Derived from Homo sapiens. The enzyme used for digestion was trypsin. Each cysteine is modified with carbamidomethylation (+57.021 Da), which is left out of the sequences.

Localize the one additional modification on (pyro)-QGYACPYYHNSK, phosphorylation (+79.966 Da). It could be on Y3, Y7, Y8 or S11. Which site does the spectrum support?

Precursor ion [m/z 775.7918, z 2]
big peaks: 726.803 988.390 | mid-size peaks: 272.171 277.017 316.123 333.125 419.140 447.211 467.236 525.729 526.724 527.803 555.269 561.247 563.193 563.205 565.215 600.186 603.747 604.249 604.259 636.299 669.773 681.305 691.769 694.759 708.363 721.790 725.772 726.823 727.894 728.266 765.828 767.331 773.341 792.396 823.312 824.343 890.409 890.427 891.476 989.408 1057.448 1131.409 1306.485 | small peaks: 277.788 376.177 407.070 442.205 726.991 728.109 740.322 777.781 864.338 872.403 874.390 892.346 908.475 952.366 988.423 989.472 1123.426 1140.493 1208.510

The modification is on S11: (pyro)-QGYACPYYHNS(ph)K. There is a fit between y4 at 565.215 and b9 at 1123.426 and S11, and none between y4 at 565.215 and b9 at 1123.426 and Y8. The evidence from y4 at 565.215, y5 at 728.266 and b7 at 823.312 fits S11 and not Y7. Looking at y5 at 728.266, b7 at 823.312 and y7 at 988.390, the match is with S11, not with Y3.

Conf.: confident
Labelled peaks: prec-98^2+ at 726.80, y7 at 988.39, y8-98^2+ at 525.73, y9-98^2+ at 561.25, y7-98 at 890.41, y5 at 728.27, b7 at 823.31, y4-98 at 467.24, b11-98 at 1306.49, y10^2+ at 691.77, y8-17 at 1131.41, b5 at 563.19, y4 at 565.22, b9 at 1123.43